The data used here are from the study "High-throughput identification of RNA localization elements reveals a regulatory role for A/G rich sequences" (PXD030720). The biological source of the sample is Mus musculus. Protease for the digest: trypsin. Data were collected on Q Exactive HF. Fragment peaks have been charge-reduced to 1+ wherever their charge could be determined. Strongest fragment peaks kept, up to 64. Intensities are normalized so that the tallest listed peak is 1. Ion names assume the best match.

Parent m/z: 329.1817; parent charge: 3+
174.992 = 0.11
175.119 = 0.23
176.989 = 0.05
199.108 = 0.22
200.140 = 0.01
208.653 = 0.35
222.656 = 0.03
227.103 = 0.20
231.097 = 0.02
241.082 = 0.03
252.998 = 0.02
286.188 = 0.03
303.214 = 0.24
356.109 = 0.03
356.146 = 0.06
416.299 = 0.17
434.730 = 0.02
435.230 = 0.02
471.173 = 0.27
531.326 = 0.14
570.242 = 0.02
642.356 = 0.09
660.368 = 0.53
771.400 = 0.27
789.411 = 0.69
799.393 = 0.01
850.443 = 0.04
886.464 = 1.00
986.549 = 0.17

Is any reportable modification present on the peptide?
No modification to report.

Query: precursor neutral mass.
984.523 Da. Working: subtract the proton mass 1.00728 from the m/z, then multiply by 3.

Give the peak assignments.
  175.119 y1+ +R
  303.214 y2+ +K
  416.299 y3+ +L
  208.653 y3++
  531.326 y4+ +D
  660.368 y5+ +E
  789.411 y6+ +E
  886.464 y7+ +P
  570.242 b5+
  286.188 y2-NH3+
  200.140 y3-NH3++
  642.356 y5-H2O+
  771.400 y6-H2O+
  434.730 y7-H2O++
  199.108 internal-PE-CO
  227.103 internal-PE
  356.146 internal-PEE
  471.173 internal-PEED
  435.230 y7-H2O++ M+1

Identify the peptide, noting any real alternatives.
VPEEDLKR - very high

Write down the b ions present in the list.
b5.

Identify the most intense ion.
m/z 886.464 is identified as y7+, representing the last 7 residues (PEEDLKR), charge 1+.

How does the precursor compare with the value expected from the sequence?
The expected m/z is 329.1819, making the error -0.7 ppm.

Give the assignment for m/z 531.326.
The signal at m/z 531.326 corresponds to y4+, namely the last 4 residues (DLKR), charge 1+.